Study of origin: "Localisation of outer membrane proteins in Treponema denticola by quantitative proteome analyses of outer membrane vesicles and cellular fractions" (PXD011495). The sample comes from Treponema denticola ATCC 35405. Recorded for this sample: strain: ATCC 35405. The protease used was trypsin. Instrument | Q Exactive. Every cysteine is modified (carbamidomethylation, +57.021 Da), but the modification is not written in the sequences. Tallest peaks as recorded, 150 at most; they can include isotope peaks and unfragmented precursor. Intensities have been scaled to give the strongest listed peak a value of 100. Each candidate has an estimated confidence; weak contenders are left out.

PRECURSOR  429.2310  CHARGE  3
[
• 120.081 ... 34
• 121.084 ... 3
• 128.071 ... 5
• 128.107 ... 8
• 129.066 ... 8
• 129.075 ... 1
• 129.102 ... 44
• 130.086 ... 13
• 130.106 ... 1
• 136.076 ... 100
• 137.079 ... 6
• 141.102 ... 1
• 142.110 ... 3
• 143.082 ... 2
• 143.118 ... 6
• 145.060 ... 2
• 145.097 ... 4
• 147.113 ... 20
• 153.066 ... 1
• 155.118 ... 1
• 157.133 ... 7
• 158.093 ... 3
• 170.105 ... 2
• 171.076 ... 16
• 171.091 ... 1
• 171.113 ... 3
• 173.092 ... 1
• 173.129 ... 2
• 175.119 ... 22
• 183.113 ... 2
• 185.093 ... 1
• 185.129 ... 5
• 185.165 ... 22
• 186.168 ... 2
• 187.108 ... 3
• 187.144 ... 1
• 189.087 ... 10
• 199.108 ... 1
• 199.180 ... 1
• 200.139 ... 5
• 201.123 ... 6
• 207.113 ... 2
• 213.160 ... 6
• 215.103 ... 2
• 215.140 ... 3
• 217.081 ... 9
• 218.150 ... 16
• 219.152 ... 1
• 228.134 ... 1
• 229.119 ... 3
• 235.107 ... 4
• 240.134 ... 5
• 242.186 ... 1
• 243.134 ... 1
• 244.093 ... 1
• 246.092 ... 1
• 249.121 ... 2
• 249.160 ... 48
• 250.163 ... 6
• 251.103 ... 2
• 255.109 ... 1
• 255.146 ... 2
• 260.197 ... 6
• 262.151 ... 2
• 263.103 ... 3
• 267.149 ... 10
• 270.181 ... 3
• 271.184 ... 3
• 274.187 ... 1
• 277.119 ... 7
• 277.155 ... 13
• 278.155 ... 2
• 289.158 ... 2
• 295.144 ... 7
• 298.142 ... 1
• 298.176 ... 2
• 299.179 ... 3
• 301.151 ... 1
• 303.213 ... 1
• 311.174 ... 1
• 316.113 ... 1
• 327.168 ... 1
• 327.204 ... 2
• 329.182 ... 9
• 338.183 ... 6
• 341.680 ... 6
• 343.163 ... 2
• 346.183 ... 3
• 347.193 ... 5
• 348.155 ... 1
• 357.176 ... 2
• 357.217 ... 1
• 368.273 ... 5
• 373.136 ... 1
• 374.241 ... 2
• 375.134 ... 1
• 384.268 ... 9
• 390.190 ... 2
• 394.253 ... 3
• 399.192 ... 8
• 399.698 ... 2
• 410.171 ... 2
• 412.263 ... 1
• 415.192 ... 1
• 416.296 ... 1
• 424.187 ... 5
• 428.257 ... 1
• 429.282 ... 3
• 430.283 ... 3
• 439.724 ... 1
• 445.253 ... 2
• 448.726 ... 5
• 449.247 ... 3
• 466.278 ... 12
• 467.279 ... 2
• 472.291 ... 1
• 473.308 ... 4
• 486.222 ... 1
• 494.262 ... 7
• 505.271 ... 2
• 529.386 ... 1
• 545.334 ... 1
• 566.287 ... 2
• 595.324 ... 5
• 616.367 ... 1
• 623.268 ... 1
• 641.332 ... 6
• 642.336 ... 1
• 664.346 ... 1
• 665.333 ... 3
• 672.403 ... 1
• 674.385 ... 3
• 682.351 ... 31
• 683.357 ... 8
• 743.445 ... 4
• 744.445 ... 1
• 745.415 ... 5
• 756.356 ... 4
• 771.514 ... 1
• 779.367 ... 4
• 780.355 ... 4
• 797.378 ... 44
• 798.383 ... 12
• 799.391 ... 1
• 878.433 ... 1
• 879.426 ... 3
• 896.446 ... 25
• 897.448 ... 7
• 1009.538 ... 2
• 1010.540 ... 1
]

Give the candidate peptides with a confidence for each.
{"IYLVDSEKYR": "high, 99%"}

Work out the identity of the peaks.
- y1, 175.119
- y2, 338.183
- y3, 466.278
- y4, 595.324
- y5, 682.351
- y5++, 341.680
- y6, 797.378
- y6++, 399.192
- y7, 896.446
- y7++, 448.726
- y8, 1009.538
- y8++, 505.271
- b2, 277.155
- y1-NH3, 158.093
- y3-NH3, 449.247
- y4-H2O++, 289.158
- y5-H2O, 664.346
- y5-NH3, 665.333
- y6-H2O, 779.367
- y6-NH3, 780.355
- y6-H2O++, 390.190
- y7-H2O, 878.433
- y7-NH3, 879.426
- y7-H2O++, 439.724
- a2, 249.160
- int LV-CO, 185.165
- int VD-CO, 187.108
- int SE-CO, 189.087
- int LV, 213.160
- int VD, 215.103
- int SE, 217.081
- imm. Y, 136.076
- imm. Y isotope, 137.079
- int LV-CO isotope, 186.168
- a2 isotope, 250.163
- b2 isotope, 278.155
- y6++ isotope, 399.698
- y3 isotope, 467.279
- y5 isotope, 683.357
- y6 isotope, 798.383
- y6 2nd isotope, 799.391
- y7 isotope, 897.448
- y8 isotope, 1010.540

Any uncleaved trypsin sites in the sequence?
Yes, 1; the enzyme did not cut after K8.

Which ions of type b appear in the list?
b2.

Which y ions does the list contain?
y1, y2, y3, y4, y5, y6, y7 and y8.

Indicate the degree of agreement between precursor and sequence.
From the calculated m/z, 429.2311, an error of -0.2 ppm follows.